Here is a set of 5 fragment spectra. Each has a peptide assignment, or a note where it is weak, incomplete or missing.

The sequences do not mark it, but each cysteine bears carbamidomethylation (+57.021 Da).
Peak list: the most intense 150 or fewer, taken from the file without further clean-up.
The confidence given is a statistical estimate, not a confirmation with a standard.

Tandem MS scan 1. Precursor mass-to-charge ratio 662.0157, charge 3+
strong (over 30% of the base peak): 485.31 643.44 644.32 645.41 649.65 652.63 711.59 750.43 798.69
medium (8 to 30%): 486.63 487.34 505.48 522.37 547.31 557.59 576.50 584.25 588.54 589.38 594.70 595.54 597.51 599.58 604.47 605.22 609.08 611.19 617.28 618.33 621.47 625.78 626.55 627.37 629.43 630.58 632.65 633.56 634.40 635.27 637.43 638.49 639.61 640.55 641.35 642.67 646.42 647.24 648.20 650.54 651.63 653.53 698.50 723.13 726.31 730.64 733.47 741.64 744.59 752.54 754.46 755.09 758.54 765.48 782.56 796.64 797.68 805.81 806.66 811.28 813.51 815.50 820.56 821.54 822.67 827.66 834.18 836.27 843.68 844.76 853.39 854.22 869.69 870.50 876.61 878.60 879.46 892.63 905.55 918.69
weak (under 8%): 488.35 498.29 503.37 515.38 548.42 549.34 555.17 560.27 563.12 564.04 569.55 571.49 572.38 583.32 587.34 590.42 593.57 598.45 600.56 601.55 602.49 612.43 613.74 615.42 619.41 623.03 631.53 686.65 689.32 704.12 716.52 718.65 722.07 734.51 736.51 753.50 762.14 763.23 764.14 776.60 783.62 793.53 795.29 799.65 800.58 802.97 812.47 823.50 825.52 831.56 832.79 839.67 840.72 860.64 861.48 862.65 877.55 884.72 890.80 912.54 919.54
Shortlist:
1) LMLPTILNM[Oxidation]AGDNVPNVR (80%)
2) LM[Oxidation]LPTILNMAGDNVPNVR (10%)
Fragment matches for the leading candidate:
ion	m/z
y4	485.31
y5	584.25
b12 2+	644.32
y6	698.50
b14 2+	750.43
b7	782.56
b15 2+	798.69
y7	813.51
y8 or y16 2+	870.50

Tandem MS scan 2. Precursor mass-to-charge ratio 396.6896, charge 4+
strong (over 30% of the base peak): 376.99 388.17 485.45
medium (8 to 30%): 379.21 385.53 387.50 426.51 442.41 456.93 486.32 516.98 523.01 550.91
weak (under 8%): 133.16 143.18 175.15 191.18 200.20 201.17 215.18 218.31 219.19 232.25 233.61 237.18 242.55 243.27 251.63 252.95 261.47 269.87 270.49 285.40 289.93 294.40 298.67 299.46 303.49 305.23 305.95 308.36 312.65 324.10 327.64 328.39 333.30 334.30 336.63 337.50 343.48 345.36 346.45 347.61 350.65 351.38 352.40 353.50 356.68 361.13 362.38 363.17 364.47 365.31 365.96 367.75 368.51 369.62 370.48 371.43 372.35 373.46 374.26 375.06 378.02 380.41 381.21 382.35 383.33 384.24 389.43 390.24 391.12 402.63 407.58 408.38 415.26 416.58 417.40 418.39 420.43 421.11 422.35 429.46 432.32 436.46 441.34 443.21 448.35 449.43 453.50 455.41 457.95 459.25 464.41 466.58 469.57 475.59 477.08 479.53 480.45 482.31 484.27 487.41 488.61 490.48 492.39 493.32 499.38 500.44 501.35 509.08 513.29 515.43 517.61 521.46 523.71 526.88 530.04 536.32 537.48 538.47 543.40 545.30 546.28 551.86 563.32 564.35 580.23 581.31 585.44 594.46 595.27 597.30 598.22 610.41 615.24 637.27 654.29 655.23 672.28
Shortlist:
1) CVHSMGCPRPVQR (99%)
Formula: C63H106N24O18S3
Cleavages seen: 7 of 12
Residues the ladder does not order: C1-V2, P8-R9, P10-R13
Fragment matches:
ion	m/z
y6 2+	376.99
b3-H2O	379.21
y11 3+	442.41
y7 2+	456.93
b4	484.27
y8 2+	485.45
y4	499.38
y4 13C	500.44
y9 2+	550.91
y10 2+	594.46
b6	672.28

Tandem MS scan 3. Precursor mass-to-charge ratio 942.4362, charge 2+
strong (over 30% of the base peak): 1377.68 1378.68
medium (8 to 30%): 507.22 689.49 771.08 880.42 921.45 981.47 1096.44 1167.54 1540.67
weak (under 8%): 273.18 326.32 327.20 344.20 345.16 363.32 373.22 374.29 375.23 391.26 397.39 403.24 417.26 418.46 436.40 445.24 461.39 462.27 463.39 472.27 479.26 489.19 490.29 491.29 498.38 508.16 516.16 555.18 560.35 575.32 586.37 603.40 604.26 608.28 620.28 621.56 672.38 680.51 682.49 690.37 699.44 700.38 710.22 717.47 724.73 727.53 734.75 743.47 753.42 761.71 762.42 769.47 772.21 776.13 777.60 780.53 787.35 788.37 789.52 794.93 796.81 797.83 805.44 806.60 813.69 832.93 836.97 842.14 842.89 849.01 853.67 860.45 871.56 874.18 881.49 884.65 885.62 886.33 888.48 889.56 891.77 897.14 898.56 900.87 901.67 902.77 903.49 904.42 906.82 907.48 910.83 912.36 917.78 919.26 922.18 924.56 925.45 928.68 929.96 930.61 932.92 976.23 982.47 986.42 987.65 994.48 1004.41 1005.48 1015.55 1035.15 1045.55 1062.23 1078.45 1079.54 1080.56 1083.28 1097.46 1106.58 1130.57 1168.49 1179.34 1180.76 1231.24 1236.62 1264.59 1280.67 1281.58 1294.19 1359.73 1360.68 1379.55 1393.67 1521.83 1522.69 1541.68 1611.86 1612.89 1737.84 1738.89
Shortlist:
1) NCTDVYLTSIPESEQK (60%)
2) another sequence or form (40%)
Fragment matches:
ion	m/z
y6-NH3	700.38
y6	717.47
b10	1167.54
b10 13C	1168.49

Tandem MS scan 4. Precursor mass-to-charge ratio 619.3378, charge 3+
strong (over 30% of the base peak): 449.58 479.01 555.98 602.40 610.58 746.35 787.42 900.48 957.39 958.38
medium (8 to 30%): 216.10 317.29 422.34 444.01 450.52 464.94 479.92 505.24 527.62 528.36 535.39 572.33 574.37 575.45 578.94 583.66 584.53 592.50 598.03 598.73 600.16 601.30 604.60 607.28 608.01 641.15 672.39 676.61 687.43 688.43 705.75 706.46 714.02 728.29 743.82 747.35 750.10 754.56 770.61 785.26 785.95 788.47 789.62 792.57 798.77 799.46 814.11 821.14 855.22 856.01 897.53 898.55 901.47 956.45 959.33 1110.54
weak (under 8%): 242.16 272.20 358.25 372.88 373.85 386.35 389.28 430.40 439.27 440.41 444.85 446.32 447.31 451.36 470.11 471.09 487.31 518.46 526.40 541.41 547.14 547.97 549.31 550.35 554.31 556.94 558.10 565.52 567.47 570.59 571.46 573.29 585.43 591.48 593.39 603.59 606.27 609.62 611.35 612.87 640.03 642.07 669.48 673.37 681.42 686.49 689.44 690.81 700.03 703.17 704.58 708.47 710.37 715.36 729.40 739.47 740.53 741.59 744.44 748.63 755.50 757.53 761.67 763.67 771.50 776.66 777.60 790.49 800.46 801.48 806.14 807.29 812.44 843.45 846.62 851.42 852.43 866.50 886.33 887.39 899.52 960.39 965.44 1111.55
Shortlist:
1) GSAAAM[Oxidation]LQPLLDNQIGLK (99%)
Formula: C80H138N22O26S
Cleavages seen: 10 of 17
Residues the ladder does not order: G1-A3, L7-Q8, N13-Q14, G16-K18
Fragment matches:
ion	m/z
b3	216.10
y3	317.29
b5	358.25
b9 2+	422.34
y4	430.40
b10 2+	479.01
b6	505.24
b11 2+	535.39
y10 2+	555.98
y6	672.39
y6 13C	673.37
y12 2+	676.61
b14 2+	714.02
b8-H2O	728.29
b8	746.35
b8 13C	747.35
y13 2+	750.10
b15 2+	770.61
y7	787.42
y7 13C	788.47
y15 2+	821.14
b9	843.45
y8	900.48
y8 13C	901.47
b10	956.45
y10	1110.54
y10 13C	1111.55

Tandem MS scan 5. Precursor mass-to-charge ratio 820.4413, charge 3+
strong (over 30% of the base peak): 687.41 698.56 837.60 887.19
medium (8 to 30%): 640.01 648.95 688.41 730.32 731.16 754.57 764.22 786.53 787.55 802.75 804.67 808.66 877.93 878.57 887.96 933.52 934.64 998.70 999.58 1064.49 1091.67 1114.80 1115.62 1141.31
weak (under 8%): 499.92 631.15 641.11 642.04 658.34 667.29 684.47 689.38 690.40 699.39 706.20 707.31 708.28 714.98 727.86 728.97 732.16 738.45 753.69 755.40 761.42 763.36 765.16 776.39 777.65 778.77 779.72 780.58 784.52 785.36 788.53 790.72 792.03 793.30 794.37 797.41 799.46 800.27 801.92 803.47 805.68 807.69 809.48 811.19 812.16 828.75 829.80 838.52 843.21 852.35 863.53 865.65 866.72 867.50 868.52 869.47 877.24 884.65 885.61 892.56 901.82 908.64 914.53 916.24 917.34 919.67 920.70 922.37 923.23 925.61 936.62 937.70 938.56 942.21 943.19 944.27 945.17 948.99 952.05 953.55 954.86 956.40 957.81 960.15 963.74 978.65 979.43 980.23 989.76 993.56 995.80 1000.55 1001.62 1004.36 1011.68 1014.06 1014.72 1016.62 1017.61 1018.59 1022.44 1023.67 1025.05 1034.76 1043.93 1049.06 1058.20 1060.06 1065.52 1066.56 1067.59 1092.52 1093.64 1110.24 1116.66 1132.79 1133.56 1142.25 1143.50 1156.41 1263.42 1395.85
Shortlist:
1) ELVANMPVVLTEVMFVPSSALGR (90%)
Formula: C110H183N27O32S2
Cleavages seen: 8 of 22
Residues the ladder does not order: E1-M6, P7-V9, L10-E12, P17-L21, G22-R23
Fragment matches:
ion	m/z
b12-H2O 2+	640.01
b12 2+	648.95
b6	658.34
y7	687.41
y7 13C	688.41
b13 2+	698.56
b14 2+	764.22
y8	786.53
y8 13C	787.55
b15 2+	837.60
b16-H2O 2+	877.93
b16 2+	887.19
y9	933.52
y9 13C	934.64
b9	953.55
y10	1064.49
y10 13C	1065.52
b21 2+	1114.80
b13	1395.85

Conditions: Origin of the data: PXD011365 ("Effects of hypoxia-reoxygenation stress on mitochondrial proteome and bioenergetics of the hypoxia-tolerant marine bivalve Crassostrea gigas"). organism=Magallana gigas. The proteins were cleaved with trypsin. Fragments were measured at unit resolution, so match them within 0.5 m/z.